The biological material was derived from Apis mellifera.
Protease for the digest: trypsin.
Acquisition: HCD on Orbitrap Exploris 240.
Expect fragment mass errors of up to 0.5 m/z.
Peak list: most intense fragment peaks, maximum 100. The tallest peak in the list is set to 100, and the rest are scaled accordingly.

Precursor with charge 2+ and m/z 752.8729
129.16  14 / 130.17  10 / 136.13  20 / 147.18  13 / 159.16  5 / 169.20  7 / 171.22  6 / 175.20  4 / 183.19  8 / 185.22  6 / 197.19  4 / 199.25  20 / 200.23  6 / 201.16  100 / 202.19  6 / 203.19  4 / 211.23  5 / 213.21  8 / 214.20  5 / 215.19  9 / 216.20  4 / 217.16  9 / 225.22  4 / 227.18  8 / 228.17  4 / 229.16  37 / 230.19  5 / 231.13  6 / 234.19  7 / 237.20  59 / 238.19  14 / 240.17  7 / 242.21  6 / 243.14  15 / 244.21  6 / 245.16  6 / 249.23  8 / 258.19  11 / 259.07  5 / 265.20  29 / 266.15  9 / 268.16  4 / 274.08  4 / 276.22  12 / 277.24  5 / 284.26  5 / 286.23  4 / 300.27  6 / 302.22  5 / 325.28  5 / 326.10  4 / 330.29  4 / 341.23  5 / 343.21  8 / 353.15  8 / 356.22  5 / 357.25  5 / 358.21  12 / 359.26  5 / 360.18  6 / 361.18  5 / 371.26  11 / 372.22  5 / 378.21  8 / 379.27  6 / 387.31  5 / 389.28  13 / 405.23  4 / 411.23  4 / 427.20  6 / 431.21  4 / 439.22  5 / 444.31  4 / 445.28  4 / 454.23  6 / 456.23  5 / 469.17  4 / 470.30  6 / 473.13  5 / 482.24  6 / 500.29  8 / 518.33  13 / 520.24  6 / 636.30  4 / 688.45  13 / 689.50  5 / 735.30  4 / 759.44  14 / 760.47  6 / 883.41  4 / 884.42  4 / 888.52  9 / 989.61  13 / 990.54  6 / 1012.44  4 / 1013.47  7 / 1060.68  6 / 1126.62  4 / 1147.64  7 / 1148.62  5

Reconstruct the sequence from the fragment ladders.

Charge 2+ and m/z 752.8729 put the neutral mass of the precursor at 1503.731 Da.

From the C-terminus, the y series, with water plus one proton (19.018) as its origin:
y1 147.18: +128.16 = K/Q
y2 276.22: +129.04 = E
y3 389.28: +113.06 = L/I
y4 518.33: +129.05 = E
y6 688.45: +170.12 = a gap that fits A + V, or G + L/I (order open)
y7 759.44: +70.99 = A
y8 888.52: +129.08 = E
y9 989.61: +101.09 = T
y10 1060.68: +71.07 = A
y11 1147.64: +86.96 = S
Interval from the last y ion to the full peptide (MH+): 357.10 = a stretch of undetermined residues

Take a proton (1.007) as the start and read the b series from the N-terminus:
b2 229.16: +228.15 = a gap that fits D + L/I, or E + V, or M + P, or N + N (order open)
b3 358.21: +129.05 = E

Together the steps give [228.15 Da]ESATEA[170.12 Da]ELE(K/Q), with each open stretch written as its mass. Leu and Ile weigh the same, so both are written L.

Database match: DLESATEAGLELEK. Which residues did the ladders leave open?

DL accounts for the 228.15 gap (calc. 228.111).
GL accounts for the 170.12 gap (calc. 170.106).
Its calculated mass is 1503.730 Da, and the precursor gives 1503.731.

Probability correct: 0.99
Fragment assignments: 129.16 (y1-18), 147.18 (y1), 201.16 (a2), 211.23 (b2-18), 229.16 (b2), 258.19 (y2-18), 276.22 (y2), 330.29 (a3), 358.21 (b3), 371.26 (y3-18 or y7-18^2+), 389.28 (y3), 427.20 (b4-18), 500.29 (y4-18), 518.33 (y4), 688.45 (y6), 689.50 (y6 isotope), 759.44 (y7), 760.47 (y7 isotope), 888.52 (y8), 989.61 (y9), 990.54 (y9 isotope), 1060.68 (y10), 1147.64 (y11), 1148.62 (y11 isotope)